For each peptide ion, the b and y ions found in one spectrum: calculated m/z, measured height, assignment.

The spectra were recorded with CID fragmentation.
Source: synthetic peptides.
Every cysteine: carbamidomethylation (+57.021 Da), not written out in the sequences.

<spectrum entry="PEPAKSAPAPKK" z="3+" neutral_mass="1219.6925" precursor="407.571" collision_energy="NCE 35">
<MZ>147.113 227.103 262.147 270.679 306.197 324.155 341.182 349.713 372.261 389.708 395.193 413.761 425.227 443.298 449.279 473.753 497.806 523.287 537.801 540.350 611.388 681.357 698.420 849.446</MZ>
<relInt>16 46 38 51 16 3 62 11 17 19 73 3 10 6 3 3 100 38 75 60 6 13 11 10</relInt>
<label>"y1" "b2" "b5²⁺" "y5²⁺" "y6²⁺" "b3" "b7²⁺" "y7²⁺" "y3" "b8²⁺" "b4" "y8²⁺" "b9²⁺" "y4" "y9²⁺" "b10²⁺" "y10²⁺" "b5" "b11²⁺" "y5" "y6" "b7" "y7" "b9"</label>
</spectrum>

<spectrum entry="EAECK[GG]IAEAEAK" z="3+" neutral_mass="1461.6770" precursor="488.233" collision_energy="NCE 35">
<MZ>201.087 218.150 274.140 309.658 330.130 347.193 366.200 418.230 423.195 458.713 523.235 547.272 567.285 618.309 623.274 631.806 731.393 732.298</MZ>
<relInt>5 5 2 17 1 4 9 20 6 3 2 51 7 100 6 4 8 4</relInt>
<label>"b2" "y2" "y5²⁺" "y6²⁺" "b3" "y3" "y7²⁺" "y4" "b6²⁺" "b7²⁺" "b8²⁺" "y5" "y9²⁺" "y6" "b10²⁺" "y10²⁺" "y7" "b5"</label>
</spectrum>

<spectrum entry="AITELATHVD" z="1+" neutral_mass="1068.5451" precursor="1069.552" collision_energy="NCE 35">
<MZ>370.172 471.220 528.303 542.257 599.340 655.341 700.388 784.384 837.446 885.431 936.515</MZ>
<relInt>5 7 1 5 3 6 4 2 41 6 100</relInt>
<label>"y3" "y4" "b5" "y5" "b6" "y6" "b7" "y7" "b8" "y8" "b9"</label>
</spectrum>

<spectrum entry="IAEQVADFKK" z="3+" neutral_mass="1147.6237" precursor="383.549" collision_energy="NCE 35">
<MZ>185.128 211.642 269.155 304.674 418.237 422.276 442.230 482.759 518.277 537.303 541.298 608.340 707.409</MZ>
<relInt>8 3 1 3 2 2 4 54 100 7 4 5 2</relInt>
<label>"b2" "y3²⁺" "y4²⁺" "y5²⁺" "y7²⁺" "y3" "b4" "y8²⁺" "y9²⁺" "y4" "b5" "y5" "y6"</label>
</spectrum>

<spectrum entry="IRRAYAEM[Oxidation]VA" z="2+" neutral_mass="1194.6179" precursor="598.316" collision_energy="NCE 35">
<MZ>430.741 504.258 553.792 926.440</MZ>
<relInt>100 38 25 12</relInt>
<label>"b7²⁺" "b8²⁺" "b9²⁺" "y8"</label>
</spectrum>

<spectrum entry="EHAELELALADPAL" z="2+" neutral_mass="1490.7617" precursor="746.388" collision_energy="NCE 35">
<MZ>300.192 415.219 447.222 486.256 503.764 539.282 580.273 596.796 599.340 645.322 670.377 680.841 681.867 709.315 783.461 822.399 893.436 912.504 1006.520 1077.557 1192.584</MZ>
<relInt>49 31 1 13 2 3 4 16 35 32 17 61 44 16 8 21 47 4 44 68 100</relInt>
<label>"y3" "y4" "b8²⁺" "y5" "b9²⁺" "b10²⁺" "b5" "b11²⁺" "y6" "b12²⁺" "y7" "b13²⁺" "y13²⁺" "b6" "y8" "b7" "b8" "y9" "b9" "b10" "b11"</label>
</spectrum>

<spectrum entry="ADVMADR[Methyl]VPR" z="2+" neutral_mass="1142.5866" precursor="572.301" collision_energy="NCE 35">
<MZ>175.119 272.172 286.140 364.214 371.240 417.180 429.734 479.269 536.782 541.357 603.244 773.361 872.429 969.482</MZ>
<relInt>1 4 2 1 3 2 2 100 5 12 3 2 4 2</relInt>
<label>"y1" "y2" "b3" "y6²⁺" "y3" "b4" "y7²⁺" "y8²⁺" "y9²⁺" "y4" "b6" "b7" "b8" "b9"</label>
</spectrum>

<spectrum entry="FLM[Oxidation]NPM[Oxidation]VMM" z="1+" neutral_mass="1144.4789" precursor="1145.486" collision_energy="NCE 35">
<MZ>380.167 408.195 522.238 527.203 619.291 624.255 738.298 766.326 865.395 885.334 996.435 998.418</MZ>
<relInt>2 3 5 2 4 41 18 9 60 9 100 3</relInt>
<label>"y3" "b3" "b4" "y4" "b5" "y5" "y6" "b6" "b7" "y7" "b8" "y8"</label>
</spectrum>

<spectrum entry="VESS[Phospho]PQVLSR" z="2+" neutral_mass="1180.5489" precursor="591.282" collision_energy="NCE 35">
<MZ>229.118 262.151 375.235 433.710 474.303 477.226 483.149 541.748 580.201 699.415 807.328 866.413 920.412 953.445 1007.445</MZ>
<relInt>4 3 7 1 2 7 3 100 1 6 1 1 1 8 1</relInt>
<label>"b2" "y2" "y3" "y7²⁺" "y4" "y8²⁺" "b4" "y9²⁺" "b5" "y6" "b7" "y7" "b8" "y8" "b9"</label>
</spectrum>

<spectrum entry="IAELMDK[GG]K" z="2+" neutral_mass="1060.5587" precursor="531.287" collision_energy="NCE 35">
<MZ>185.128 314.171 318.163 374.705 389.251 427.255 439.226 474.745 504.278 558.296 635.318 673.323 748.402 877.445 915.460 948.482</MZ>
<relInt>37 49 2 2 89 32 23 44 54 12 100 40 64 81 11 21</relInt>
<label>"b2" "b3" "y4²⁺" "y5²⁺" "y2" "b4" "y6²⁺" "y7²⁺" "y3" "b5" "y4" "b6" "y5" "y6" "b7" "y7"</label>
</spectrum>

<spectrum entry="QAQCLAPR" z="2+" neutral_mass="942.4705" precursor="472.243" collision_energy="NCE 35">
<MZ>175.119 200.103 272.172 308.665 328.162 343.209 372.695 408.213 456.293 601.276 616.324 672.313 744.382</MZ>
<relInt>5 3 100 2 12 64 8 1 16 5 19 15 11</relInt>
<label>"y1" "b2" "y2" "y5²⁺" "b3" "y3" "y6²⁺" "y7²⁺" "y4" "b5" "y5" "b6" "y6"</label>
</spectrum>

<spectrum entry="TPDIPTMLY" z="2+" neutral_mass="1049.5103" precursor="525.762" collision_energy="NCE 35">
<MZ>182.081 295.165 426.206 427.219 625.319 737.390 756.360 852.417 869.444</MZ>
<relInt>62 10 29 26 1 2 18 13 100</relInt>
<label>"y1" "y2" "y3" "b4" "b6" "y6" "b7" "y7" "b8"</label>
</spectrum>

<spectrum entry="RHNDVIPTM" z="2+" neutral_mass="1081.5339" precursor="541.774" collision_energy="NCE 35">
<MZ>251.106 348.159 368.198 408.210 416.725 461.243 467.249 523.237 622.306 735.390 933.490</MZ>
<relInt>4 62 1 10 8 5 60 5 6 100 4</relInt>
<label>"y2" "y3" "b6²⁺" "b3" "b7²⁺" "y4" "b8²⁺" "b4" "b5" "b6" "b8"</label>
</spectrum>

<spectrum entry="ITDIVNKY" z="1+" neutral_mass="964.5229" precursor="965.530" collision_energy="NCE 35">
<MZ>310.176 330.166 424.219 443.250 523.287 542.318 636.372 656.361 751.398 784.456 852.446</MZ>
<relInt>10 47 70 41 43 78 72 83 35 100 7</relInt>
<label>"y2" "b3" "y3" "b4" "y4" "b5" "y5" "b6" "y6" "b7" "y7"</label>
</spectrum>